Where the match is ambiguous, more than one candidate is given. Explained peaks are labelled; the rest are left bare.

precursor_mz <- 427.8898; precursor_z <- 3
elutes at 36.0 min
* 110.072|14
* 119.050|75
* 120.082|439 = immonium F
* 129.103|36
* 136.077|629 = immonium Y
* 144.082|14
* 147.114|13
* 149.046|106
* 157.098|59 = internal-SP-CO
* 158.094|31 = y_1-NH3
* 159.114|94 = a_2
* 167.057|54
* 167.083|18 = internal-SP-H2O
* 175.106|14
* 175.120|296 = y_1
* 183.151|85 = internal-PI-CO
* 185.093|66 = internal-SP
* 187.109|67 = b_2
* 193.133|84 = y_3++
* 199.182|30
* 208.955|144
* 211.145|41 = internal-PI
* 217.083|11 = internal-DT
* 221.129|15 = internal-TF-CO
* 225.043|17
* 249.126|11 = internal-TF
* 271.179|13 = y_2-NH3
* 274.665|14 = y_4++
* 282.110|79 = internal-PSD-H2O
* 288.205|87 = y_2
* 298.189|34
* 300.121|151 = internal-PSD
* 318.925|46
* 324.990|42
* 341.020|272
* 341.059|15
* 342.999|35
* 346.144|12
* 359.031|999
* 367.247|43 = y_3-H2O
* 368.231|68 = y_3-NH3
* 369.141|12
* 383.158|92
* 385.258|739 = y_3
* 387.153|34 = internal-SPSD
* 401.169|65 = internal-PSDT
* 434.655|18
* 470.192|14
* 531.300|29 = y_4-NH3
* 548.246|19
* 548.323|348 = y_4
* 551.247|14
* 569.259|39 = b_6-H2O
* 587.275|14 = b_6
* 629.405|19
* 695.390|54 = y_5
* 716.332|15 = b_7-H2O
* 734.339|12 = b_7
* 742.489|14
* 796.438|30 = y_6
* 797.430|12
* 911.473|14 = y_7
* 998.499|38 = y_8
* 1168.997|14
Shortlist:
#1 VSPSDTFYPIR (high, 99%)
Theoretical neutral mass: 1280.6401 Da
Precursor error: +5.8 ppm
Bonds covered: 9 of 10
Observed mass: 1280.648 Da
Residues whose order the peaks leave open: V1-S2

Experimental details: The sample is from Homo sapiens. The sample was digested using trypsin. Fragmentation was done with HCD.